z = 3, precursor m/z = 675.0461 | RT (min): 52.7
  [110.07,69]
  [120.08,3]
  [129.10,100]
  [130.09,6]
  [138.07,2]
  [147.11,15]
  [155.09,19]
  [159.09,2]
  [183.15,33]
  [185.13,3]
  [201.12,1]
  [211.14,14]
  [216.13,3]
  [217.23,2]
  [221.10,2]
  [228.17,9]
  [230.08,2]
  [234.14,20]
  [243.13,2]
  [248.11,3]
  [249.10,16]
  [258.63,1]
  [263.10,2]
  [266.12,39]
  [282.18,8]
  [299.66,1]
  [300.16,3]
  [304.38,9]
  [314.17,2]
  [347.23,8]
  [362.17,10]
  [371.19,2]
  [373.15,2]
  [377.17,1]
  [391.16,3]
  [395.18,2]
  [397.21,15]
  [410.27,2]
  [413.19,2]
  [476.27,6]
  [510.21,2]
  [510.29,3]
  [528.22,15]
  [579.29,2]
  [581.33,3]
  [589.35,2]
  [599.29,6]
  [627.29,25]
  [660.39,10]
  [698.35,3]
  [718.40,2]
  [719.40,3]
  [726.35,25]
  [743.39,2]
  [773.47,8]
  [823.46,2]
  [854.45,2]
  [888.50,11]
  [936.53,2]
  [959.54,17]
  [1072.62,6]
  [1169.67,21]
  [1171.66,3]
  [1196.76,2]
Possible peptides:
  HQFDVVKPLADIALELSK | confident
Modified residues: none; Calculated monoisotopic mass: 2022.1150 Da; Mass error: +0.7 ppm; Share of listed intensity explained: 89%; From protein: PABC domain-containing protein (PCOR1329_LOCUS44584, A0ABN9U2D2)
Assigned peaks: y1 at 147.11, y2 at 234.14, y3 at 347.23, y4 at 476.27, y5 at 589.35, y6 at 660.39, y7 at 773.47, y8 at 888.50, y9 at 959.54, y10 at 1072.62, y11 at 1169.67, b2 at 266.12, b3 at 413.19, b4 at 528.22, b5 at 627.29, b6 at 726.35, b7 at 854.45, y1-H2O at 129.10, y1-NH3 at 130.09, y2-H2O at 216.13, b2-H2O at 248.11, b2-NH3 at 249.10, b3-H2O at 395.18, b4-H2O at 510.21, a5 at 599.29, int(PL-CO) at 183.15, int(LA) at 185.13, int(LS) at 201.12, int(PL) at 211.14, int(VK) at 228.17, int(LE) at 243.13, int(FD) at 263.10, int(PLA) at 282.18, int(LAD) at 300.16, int(DVV) at 314.17, int(FDV) at 362.17, int(QFD) at 391.16, int(PLAD) at 397.21, int(KPLA) at 410.27, int(PLADI) at 510.29, int(PLADIA) at 581.33, imm H at 110.07, imm F at 120.08

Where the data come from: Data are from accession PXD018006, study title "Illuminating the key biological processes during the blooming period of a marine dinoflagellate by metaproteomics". Sample organism: Prorocentrum donghaiense. Sample details: material: cells (field phytoplankton); setting: coastal sea, dinoflagellate bloom area; extract: tryptic peptides, high-pH reversed-phase fraction. Enzyme used for proteolysis: trypsin. Precursors were fragmented using HCD; instrument: Q Exactive HF.